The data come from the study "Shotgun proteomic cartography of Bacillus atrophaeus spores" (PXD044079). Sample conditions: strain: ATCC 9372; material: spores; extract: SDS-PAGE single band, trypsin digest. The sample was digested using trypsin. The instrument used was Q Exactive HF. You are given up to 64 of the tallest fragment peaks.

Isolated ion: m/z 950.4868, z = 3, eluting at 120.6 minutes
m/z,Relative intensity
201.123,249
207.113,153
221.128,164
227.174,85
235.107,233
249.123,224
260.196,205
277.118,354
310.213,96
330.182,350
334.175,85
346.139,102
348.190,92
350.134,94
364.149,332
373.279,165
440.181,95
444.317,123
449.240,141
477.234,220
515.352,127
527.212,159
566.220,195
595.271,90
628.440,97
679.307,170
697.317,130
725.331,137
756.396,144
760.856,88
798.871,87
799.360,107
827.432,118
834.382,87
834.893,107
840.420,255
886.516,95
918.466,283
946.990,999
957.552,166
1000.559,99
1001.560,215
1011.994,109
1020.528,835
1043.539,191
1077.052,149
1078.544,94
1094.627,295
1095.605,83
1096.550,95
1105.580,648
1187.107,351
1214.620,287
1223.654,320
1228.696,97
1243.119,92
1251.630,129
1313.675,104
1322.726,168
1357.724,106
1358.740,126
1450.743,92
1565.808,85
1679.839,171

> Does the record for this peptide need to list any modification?
Negative.

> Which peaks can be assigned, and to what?
y18++	946.990
y19++	1020.528
y21++	1105.580
internal FE	277.118
y22++	1187.107
b3-H2O	330.182
internal SFE	364.149
y11	1223.654
y10	1094.627
y17++	918.466
y15++	840.420
b2	201.123
internal SF	235.107
internal FE-CO	249.123
b4	477.234
y2	260.196
y15	1679.839
b6-H2O	679.307
y12	1322.726
y9	957.552
y3	373.279
internal SFEY	527.212
internal SF-CO	207.113
y20++	1077.052
a4	449.240
b6	697.317
y23++	1251.630
y5	515.352
y4	444.317
y19-NH3++	1011.994
internal SFE-H2O	346.139
y6	628.440
y21-H2O++	1096.550
internal FEY	440.181
y8	886.516
internal EYG	350.134
b3	348.190
y23-NH3++	1243.119
internal LL	227.174
internal YGL	334.175
y14	1565.808

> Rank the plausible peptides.
ISFEYGLFGGVNDQVEHAEELAALLK
How sure: secure

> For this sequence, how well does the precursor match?
Calculation gives m/z 950.4834, hence an error of +3.6 ppm.

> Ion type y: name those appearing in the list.
y2, y3, y4, y5, y6, y8, y9, y10, y11, y12, y14, y15, y17, y18, y19, y20, y21, y22 and y23.

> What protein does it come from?
Probable dual-specificity RNA methyltransferase RlmN (rlmN, A0ABN3ZBD7), residues 270 to 295.